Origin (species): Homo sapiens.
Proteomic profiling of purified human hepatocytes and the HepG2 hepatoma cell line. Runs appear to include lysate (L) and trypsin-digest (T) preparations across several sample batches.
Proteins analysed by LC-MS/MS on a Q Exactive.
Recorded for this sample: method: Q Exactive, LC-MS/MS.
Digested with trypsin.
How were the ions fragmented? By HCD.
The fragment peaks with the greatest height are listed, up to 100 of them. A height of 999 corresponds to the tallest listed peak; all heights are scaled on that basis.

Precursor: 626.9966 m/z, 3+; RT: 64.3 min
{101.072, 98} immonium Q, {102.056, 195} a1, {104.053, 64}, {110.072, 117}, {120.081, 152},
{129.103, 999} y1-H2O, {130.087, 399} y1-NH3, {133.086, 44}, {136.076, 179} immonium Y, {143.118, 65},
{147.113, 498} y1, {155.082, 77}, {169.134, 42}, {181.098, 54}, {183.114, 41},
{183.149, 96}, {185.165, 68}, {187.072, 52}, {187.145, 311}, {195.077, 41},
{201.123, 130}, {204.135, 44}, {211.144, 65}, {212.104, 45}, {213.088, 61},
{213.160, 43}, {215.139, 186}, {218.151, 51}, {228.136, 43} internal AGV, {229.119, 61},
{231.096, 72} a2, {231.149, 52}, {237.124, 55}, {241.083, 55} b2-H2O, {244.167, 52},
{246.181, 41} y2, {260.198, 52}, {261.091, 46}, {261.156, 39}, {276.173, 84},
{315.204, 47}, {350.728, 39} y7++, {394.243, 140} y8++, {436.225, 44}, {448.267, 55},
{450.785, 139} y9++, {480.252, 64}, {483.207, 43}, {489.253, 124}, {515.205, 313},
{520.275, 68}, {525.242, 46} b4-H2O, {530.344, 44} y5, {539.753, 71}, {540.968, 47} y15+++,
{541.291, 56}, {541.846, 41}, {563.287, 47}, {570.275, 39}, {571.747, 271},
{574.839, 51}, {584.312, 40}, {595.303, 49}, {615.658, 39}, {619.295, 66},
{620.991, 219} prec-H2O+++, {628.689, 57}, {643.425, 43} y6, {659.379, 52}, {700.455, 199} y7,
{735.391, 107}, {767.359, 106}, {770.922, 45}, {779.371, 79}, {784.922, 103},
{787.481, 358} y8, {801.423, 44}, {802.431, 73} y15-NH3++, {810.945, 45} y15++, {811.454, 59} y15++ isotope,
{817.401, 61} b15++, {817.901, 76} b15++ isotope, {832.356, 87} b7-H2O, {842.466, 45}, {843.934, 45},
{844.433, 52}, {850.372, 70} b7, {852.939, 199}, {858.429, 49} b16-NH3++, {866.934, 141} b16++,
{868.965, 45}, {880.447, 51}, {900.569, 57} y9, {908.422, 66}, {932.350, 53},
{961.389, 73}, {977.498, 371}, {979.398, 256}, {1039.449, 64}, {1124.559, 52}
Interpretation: EEQRYSGELSGIRAGVK
Confidence: 99%
Also possible: none in contention
Theoretical neutral mass: 1877.9595 Da | Precursor mass error: +4.5 ppm | Bond coverage: 9 of 16 | Species: Homo sapiens | Observed mass: 1877.968 Da | Order not shown by the fragments: Q3-G7, R13-G15